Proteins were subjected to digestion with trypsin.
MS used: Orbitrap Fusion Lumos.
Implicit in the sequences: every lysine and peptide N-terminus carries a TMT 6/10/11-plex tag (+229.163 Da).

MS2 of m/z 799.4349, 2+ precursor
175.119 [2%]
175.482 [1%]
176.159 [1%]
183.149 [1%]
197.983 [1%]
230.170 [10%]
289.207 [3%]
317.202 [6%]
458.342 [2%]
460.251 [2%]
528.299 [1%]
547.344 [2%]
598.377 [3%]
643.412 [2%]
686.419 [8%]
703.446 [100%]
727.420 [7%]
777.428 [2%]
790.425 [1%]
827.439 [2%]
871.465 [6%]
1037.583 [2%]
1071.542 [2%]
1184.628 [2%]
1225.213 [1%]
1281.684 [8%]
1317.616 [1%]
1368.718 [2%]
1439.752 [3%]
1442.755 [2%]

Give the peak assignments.
y1: 175.12
tag ion: 230.17
a1: 289.21
b1: 317.20
y4: 460.25
b4: 598.38
b5: 727.42
y8: 871.47
b8: 1037.58
y10: 1071.54
y11: 1184.63
y12: 1281.68

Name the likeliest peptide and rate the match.
SPLAEPVNTPTSR (good)

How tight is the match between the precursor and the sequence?
Taking 799.4410 as the calculated m/z, the error equals -7.6 ppm.

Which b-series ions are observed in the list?
b1, b4, b5 and b8.

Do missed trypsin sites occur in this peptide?
Missed sites: 0.